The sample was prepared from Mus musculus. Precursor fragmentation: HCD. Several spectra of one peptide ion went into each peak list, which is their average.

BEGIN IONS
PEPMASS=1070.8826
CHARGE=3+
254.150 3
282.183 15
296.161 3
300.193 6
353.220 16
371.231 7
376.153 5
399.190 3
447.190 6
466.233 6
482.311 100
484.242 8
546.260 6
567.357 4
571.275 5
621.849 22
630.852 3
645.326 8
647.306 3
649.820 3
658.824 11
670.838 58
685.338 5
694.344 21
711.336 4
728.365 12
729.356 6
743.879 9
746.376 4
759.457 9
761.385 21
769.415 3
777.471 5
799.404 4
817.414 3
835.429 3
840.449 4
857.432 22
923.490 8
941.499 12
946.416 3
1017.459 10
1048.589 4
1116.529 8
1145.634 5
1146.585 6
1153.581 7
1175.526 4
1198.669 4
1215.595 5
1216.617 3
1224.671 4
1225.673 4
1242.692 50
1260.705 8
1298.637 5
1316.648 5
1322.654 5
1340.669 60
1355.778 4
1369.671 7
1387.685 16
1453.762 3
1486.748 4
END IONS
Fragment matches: 482.311 -> y4, 857.432 -> y7 +PPT[+79.9663], 1340.669 -> y12, 670.838 -> y12++, 1453.762 -> y13 +L, 1322.654 -> y25++, 300.193 -> b3 +VIS, 371.231 -> b4 +A, 567.357 -> b6 +PV, 769.415 -> b8 +SD, 840.449 -> b9 +A, 941.499 -> b10 +T, 1153.581 -> b12 +PD, 1316.648 -> b13 +Y, 1387.685 -> b14 +A, 1486.748 -> b15 +V, 759.457 -> y7-H3PO4, 1048.589 -> y10-H3PO4, 1145.634 -> y11-H3PO4, 1242.692 -> y12-H3PO4, 621.849 -> y12-H3PO4++, 1355.778 -> y13-H3PO4, 282.183 -> b3-H2O, 353.220 -> b4-H2O, 923.490 -> b10-H2O, 1298.637 -> b13-H2O, 1369.671 -> b14-H2O, 296.161 -> internal PPT, 376.153 -> internal PDY, 399.190 -> internal PVSD, 447.190 -> internal PDYA, 484.242 -> internal PPTST, 546.260 -> internal PDYAV, 571.275 -> internal PVSDAT, 645.326 -> internal PDYAVV
Best hit: VISAPVSDATPDYAVVTALPPTSTPPT[+79.9663]PPLR
Est. probability: 0.45
Lower-ranked matches: VISAPVSDATPDYAVVTALPPTST[+79.9663]PPTPPLR [0.35]; VISAPVSDATPDYAVVTALPPTS[+79.9663]TPPTPPLR [0.15]
Source protein: Protein enabled homolog (Enah, Q03173)